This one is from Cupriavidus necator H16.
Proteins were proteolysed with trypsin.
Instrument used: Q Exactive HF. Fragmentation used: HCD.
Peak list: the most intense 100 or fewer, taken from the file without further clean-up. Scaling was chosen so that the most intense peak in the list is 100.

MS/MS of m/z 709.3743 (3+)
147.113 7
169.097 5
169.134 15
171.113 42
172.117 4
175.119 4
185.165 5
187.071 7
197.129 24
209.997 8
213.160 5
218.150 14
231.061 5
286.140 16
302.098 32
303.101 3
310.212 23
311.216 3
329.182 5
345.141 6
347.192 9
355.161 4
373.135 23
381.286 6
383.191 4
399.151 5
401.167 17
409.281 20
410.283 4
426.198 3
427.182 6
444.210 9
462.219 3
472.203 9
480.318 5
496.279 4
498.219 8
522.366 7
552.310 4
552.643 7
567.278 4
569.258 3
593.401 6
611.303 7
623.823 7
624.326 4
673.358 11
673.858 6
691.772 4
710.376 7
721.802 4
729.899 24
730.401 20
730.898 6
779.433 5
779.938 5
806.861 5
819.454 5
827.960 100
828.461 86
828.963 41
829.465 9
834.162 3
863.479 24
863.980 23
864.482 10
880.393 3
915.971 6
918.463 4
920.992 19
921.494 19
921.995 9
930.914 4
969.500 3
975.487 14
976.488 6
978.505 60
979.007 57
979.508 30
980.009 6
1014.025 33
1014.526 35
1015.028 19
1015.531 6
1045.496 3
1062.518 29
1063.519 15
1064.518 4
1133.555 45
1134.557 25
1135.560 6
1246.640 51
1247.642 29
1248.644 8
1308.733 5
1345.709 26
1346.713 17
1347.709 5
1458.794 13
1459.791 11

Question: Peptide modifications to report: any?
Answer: No, none.

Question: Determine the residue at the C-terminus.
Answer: K, that is, lysine.

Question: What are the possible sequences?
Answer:
1. VADDAPVLVIASGSNRVDEAK (prob. 99%)

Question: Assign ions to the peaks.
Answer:
147.113 y1
218.150 y2
347.192 y3
462.219 y4
918.463 y8
975.487 y9
1062.518 y10
1133.555 y11
567.278 y11++
1246.640 y12
623.823 y12++
1345.709 y13
673.358 y13++
1458.794 y14
729.899 y14++
779.433 y15++
827.960 y16++
863.479 y17++
920.992 y18++
978.505 y19++
1014.025 y20++
171.113 b2
286.140 b3
401.167 b4
472.203 b5
569.258 b6
329.182 y3-H2O
444.210 y4-H2O
1045.496 y10-NH3
819.454 y16-NH3++
969.500 y19-H2O++
169.097 int AP
169.134 int PV-CO
185.165 int VL-CO
187.071 int AD
197.129 int PV
213.160 int VL
231.061 int DD
302.098 int ADD
310.212 int PVL
373.135 int ADDA
383.191 int DAPV
399.151 int DDAP
409.281 int PVLV
522.366 int PVLVI
593.401 int PVLVIA
172.117 b2 M+1
303.101 int ADD M+1
311.216 int PVL M+1
410.283 int PVLV M+1
624.326 y12++ M+1
673.858 y13++ M+1
730.401 y14++ M+1
730.898 y14++ M+2
779.938 y15++ M+1
828.461 y16++ M+1
828.963 y16++ M+2
829.465 y16++ M+3
863.980 y17++ M+1
864.482 y17++ M+2
921.494 y18++ M+1
921.995 y18++ M+2
976.488 y9 M+1
979.007 y19++ M+1
979.508 y19++ M+2
980.009 y19++ M+3
1014.526 y20++ M+1
1015.028 y20++ M+2
1015.531 y20++ M+3
1063.519 y10 M+1
1064.518 y10 M+2
1134.557 y11 M+1
1135.560 y11 M+2
1247.642 y12 M+1
1248.644 y12 M+2
1346.713 y13 M+1
1347.709 y13 M+2
1459.791 y14 M+1

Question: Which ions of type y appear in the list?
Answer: y1, y2, y3, y4, y8, y9, y10, y11, y12, y13, y14, y15, y16, y17, y18, y19 and y20.

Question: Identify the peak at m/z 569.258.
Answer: It is b6 at m/z 569.258: the first 6 residues (VADDAP), charge 1+.